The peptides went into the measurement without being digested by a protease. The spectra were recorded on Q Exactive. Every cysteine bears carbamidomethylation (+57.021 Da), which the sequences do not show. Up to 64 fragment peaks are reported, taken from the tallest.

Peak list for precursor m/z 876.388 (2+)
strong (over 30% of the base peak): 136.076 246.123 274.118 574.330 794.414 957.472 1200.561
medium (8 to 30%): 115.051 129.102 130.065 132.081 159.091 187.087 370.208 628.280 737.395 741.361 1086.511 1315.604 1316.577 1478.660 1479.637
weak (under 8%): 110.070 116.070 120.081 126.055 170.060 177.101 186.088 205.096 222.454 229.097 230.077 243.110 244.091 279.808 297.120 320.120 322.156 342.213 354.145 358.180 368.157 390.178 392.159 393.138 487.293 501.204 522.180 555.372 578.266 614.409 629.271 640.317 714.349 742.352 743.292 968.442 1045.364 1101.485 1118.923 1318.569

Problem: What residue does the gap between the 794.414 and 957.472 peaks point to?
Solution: The interval measures 163.058 and matches tyrosine (Y), residue mass 163.063.

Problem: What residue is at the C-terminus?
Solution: V (valine).

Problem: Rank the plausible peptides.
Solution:
#1 SWYDNEYGYSNRVV | 99%

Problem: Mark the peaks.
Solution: y8 957.472, b2 274.118, y7 794.414, a2 246.123, imm Y 136.076, y10 1200.561, y5 574.330, y12 1478.660, y9 1086.511, y11 1315.604, imm W 159.091, y6 737.395, internal-NE 244.091, internal-YDN 393.138, y4 487.293, internal-YDNE 522.180, internal-SNR 358.180, internal-DN 230.077

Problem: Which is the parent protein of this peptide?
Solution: Glyceraldehyde-3-phosphate dehydrogenase (Gapdh, P16858), residues 310 to 323 (other genes whose proteins hold it: 3).

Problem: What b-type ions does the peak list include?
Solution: b2.

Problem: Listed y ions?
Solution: y4, y5, y6, y7, y8, y9, y10, y11 and y12.